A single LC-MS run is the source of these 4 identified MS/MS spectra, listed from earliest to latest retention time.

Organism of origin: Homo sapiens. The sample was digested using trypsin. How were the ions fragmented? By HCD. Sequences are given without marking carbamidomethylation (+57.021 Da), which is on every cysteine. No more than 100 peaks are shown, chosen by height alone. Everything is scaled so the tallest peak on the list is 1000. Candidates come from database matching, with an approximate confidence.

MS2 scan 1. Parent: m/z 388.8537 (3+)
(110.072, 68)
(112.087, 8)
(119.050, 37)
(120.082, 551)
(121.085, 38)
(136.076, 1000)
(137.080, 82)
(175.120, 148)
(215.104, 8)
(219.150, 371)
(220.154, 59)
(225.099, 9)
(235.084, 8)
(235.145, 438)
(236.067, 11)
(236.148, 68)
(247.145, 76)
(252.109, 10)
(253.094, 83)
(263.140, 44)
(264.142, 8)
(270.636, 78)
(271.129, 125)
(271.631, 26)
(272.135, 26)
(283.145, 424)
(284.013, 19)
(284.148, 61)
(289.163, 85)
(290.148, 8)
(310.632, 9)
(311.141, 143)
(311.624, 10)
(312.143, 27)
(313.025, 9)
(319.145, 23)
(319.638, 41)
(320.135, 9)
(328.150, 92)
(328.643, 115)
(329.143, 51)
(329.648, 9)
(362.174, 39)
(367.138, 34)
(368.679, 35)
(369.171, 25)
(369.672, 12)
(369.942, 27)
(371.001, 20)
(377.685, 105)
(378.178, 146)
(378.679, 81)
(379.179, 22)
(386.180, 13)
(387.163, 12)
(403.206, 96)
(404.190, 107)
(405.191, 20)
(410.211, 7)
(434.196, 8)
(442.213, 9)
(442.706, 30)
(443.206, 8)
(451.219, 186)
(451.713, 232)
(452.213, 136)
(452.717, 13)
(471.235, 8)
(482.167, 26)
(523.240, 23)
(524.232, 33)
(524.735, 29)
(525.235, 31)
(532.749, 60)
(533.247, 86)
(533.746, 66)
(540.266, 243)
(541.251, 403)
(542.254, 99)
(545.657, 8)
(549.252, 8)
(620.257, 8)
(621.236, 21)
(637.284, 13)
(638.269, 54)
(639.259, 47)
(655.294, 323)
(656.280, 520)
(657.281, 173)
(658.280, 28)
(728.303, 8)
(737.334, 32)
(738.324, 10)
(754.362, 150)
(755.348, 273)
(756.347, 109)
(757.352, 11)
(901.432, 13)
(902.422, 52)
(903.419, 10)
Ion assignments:
- y1, 175.120
- y2, 289.163
- y3, 404.190
- y4, 541.251
- y4 2+, 271.129
- y5, 656.280
- y5 2+, 328.643
- y6, 755.348
- y6 2+, 378.178
- y7, 902.422
- y7 2+, 451.713
- y8 2+, 533.247
- b2, 263.140
- b3, 410.211
- y3-H2O, 386.180
- y3-NH3, 387.163
- y4-H2O, 523.240
- y5-H2O, 638.269
- y5-NH3, 639.259
- y5-H2O 2+, 319.638
- y6-H2O, 737.334
- y6-NH3, 738.324
- y6-H2O 2+, 369.171
- y7-H2O 2+, 442.706
- a2, 235.145
- VD internal, 215.104
- FV-CO internal, 219.150
- DH-CO internal, 225.099
- FV internal, 247.145
- DH internal, 253.094
- YF-CO internal, 283.145
- YF internal, 311.141
- FVD internal, 362.174
- HN(deam)N internal, 367.138
- DHN(deam)N internal, 482.167
- YFVD internal, 525.235
- imm(H), 110.072
- imm(R-NH3), 112.087
- imm(F), 120.082
- imm(Y), 136.076
- imm(F) isotope, 121.085
- imm(Y) isotope, 137.080
- FV-CO internal isotope, 220.154
- a2 isotope, 236.148
- b2 isotope, 264.142
- y4 2+ isotope, 271.631
- YF-CO internal isotope, 284.148
- YF internal isotope, 312.143
- y5 2+ isotope, 329.143
- y5 2+ 2nd isotope, 329.648
- y6-H2O 2+ isotope, 369.672
- y6 2+ isotope, 378.679
- y6 2+ 2nd isotope, 379.179
- y3 isotope, 405.191
- y7-H2O 2+ isotope, 443.206
- y7 2+ isotope, 452.213
- y7 2+ 2nd isotope, 452.717
- y8 2+ isotope, 533.746
- y4 isotope, 542.254
- y5 isotope, 657.281
- y5 2nd isotope, 658.280
- y6 isotope, 756.347
- y6 2nd isotope, 757.352
- y7 isotope, 903.419
Peptide call: VYFVDHN(deam)NR
Est. probability: 0.85
Lower-ranked matches: VYFVDHNN(deam)R (confidence 0.15)
Localization is not certain.
Mods: deamidation on N7
Monoisotopic mass: 1163.5360 Da
Precursor mass error: +2.8 ppm
Measured neutral mass: 1163.539 Da
Order taken from the database: none

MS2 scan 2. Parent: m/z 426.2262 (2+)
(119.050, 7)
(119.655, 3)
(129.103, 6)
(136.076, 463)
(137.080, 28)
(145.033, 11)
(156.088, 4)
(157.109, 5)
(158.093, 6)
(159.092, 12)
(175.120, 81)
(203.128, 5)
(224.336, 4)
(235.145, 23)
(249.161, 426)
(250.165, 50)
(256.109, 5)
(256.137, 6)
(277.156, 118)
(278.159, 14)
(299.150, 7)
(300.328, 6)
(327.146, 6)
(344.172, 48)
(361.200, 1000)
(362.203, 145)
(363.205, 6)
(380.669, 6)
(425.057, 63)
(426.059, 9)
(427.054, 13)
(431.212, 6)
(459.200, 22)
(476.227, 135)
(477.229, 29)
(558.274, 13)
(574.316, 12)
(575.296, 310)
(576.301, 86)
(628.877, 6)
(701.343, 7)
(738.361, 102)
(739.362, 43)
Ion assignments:
- y1, 175.120
- y2, 361.200
- y3, 476.227
- y4, 575.296
- y5, 738.361
- b2, 277.156
- y1-H2O, 157.109
- y1-NH3, 158.093
- y2-NH3, 344.172
- y3-NH3, 459.200
- y4-NH3, 558.274
- a2, 249.161
- imm(Y), 136.076
- imm(W), 159.092
- imm(Y) isotope, 137.080
- a2 isotope, 250.165
- b2 isotope, 278.159
- y2 isotope, 362.203
- y2 2nd isotope, 363.205
- y3 isotope, 477.229
- y4 isotope, 576.301
- y5 isotope, 739.362
Peptide call: LYVN(deam)WR
Est. probability: 0.99
Mods: deamidation on N4
Monoisotopic mass: 850.4337 Da
Precursor mass error: +4.8 ppm
Measured neutral mass: 850.438 Da
Order taken from the database: none

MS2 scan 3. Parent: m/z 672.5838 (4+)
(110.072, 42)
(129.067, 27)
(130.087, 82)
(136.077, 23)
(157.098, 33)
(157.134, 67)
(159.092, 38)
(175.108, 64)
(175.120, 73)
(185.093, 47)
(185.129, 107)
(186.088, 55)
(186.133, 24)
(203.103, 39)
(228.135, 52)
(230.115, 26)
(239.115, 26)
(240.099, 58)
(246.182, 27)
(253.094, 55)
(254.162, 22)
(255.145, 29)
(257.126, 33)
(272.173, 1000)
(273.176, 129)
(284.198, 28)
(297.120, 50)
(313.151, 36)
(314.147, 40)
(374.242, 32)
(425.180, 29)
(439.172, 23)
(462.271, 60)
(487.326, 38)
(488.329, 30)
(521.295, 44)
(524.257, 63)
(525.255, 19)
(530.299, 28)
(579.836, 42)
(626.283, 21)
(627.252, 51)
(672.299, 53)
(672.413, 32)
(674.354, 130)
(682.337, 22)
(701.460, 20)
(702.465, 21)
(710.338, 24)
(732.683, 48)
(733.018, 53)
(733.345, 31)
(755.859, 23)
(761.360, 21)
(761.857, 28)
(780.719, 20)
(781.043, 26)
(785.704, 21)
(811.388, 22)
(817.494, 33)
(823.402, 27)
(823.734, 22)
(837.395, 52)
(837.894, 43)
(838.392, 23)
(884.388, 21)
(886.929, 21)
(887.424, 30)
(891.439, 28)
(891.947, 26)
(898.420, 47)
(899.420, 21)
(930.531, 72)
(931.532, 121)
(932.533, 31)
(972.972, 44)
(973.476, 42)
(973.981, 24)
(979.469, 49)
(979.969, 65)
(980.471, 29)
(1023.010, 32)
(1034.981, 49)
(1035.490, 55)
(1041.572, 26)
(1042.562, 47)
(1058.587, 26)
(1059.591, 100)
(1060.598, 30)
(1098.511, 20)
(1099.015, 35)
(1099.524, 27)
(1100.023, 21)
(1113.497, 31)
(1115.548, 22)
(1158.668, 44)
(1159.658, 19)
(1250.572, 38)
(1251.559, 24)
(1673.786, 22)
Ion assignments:
- y1, 175.120
- y2, 272.173
- y4, 524.257
- y5, 710.338
- y6, 811.388
- y7, 898.420
- y13 2+, 761.360
- y15 2+, 891.439
- y16 2+, 972.972
- b2, 203.103
- y2-H2O, 254.162
- y2-NH3, 255.145
- y8-H2O, 979.469
- b2-H2O, 185.093
- b3-H2O, 313.151
- b6-H2O, 626.283
- b15-NH3, 1673.786
- b15-NH3 2+, 837.395
- b16-NH3 2+, 886.929
- a2, 175.108
- GV internal, 157.098
- QG internal, 186.088
- QV internal, 228.135
- TQ internal, 230.115
- HT internal, 239.115
- HD internal, 253.094
- QQ internal, 257.126
- QQG internal, 314.147
- WHD internal, 439.172
- imm(H), 110.072
- imm(Y), 136.077
- imm(W), 159.092
- y2 isotope, 273.176
- y4 isotope, 525.255
- y13 2+ isotope, 761.857
- b15-NH3 2+ isotope, 837.894
- b15-NH3 2+ 2nd isotope, 838.392
- b16-NH3 2+ isotope, 887.424
- y15 2+ isotope, 891.947
- y7 isotope, 899.420
- y16 2+ isotope, 973.476
- y16 2+ 2nd isotope, 973.981
- y8-H2O isotope, 980.471
Peptide call: TTQQGQVYFLHTQTGVSTWHDPR
Est. probability: 0.99
Mods: none
Monoisotopic mass: 2686.2888 Da
Precursor mass error: +6.4 ppm
Measured neutral mass: 2686.306 Da
Order taken from the database: Q3-V7, F9-L10, H11-V16, H20-D21

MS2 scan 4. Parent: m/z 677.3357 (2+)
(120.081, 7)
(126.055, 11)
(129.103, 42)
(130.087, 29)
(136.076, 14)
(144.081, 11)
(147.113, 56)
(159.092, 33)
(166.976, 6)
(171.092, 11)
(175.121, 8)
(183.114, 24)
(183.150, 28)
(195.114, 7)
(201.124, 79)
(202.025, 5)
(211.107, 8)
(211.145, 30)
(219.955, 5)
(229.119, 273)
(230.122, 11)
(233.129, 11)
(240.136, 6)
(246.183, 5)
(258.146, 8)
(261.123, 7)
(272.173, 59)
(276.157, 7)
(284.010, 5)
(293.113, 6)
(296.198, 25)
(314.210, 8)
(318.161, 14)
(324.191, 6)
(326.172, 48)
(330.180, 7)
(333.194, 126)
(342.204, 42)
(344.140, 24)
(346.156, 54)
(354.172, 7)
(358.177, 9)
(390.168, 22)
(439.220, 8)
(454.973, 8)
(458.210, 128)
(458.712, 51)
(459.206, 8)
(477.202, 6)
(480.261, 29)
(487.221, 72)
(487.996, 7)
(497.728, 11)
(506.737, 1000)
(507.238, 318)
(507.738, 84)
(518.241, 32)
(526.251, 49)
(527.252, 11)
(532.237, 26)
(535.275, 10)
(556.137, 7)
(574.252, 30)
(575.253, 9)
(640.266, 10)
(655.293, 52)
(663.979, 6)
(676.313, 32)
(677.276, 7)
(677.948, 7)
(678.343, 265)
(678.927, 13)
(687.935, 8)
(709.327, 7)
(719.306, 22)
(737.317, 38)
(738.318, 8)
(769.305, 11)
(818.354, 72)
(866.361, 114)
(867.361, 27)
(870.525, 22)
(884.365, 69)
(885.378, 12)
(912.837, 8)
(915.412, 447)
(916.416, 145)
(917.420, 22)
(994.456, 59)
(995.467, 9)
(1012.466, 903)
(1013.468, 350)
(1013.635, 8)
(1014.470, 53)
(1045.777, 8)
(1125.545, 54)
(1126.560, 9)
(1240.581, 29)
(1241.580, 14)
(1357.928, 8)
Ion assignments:
- y1, 147.113
- y2, 276.157
- y3, 439.220
- y4, 526.251
- y5, 655.293
- y6, 818.354
- y7, 915.412
- y7 2+, 458.210
- y8, 1012.466
- y8 2+, 506.737
- y9, 1125.545
- y10, 1240.581
- b2, 229.119
- b3, 342.204
- y1-H2O, 129.103
- y1-NH3, 130.087
- y2-H2O, 258.146
- y8-H2O, 994.456
- y8-H2O 2+, 497.728
- b2-H2O, 211.107
- b3-H2O, 324.191
- a2, 201.124
- a3, 314.210
- IP-CO internal, 183.150
- PP internal, 195.114
- IP internal, 211.145
- PY-CO internal, 233.129
- PY internal, 261.123
- YE internal, 293.113
- DIP internal, 326.172
- PPY internal, 358.177
- PYE internal, 390.168
- PYES internal, 477.202
- PPYE internal, 487.221
- PPYES internal, 574.252
- PYESY internal, 640.266
- PPYESY internal, 737.317
- PYESYE internal, 769.305
- imm(Y), 136.076
- b2 isotope, 230.122
- y7 2+ isotope, 458.712
- y8 2+ isotope, 507.238
- y8 2+ 2nd isotope, 507.738
- y4 isotope, 527.252
- PPYES internal isotope, 575.253
- PPYESY internal isotope, 738.318
- y7 isotope, 916.416
- y7 2nd isotope, 917.420
- y8-H2O isotope, 995.467
- y8 isotope, 1013.468
- y8 2nd isotope, 1014.470
- y10 isotope, 1241.580
Peptide call: IDIPPYESYEK
Est. probability: 0.99
Mods: none
Monoisotopic mass: 1352.6500 Da
Precursor mass error: +5.1 ppm
Measured neutral mass: 1352.657 Da
Order taken from the database: none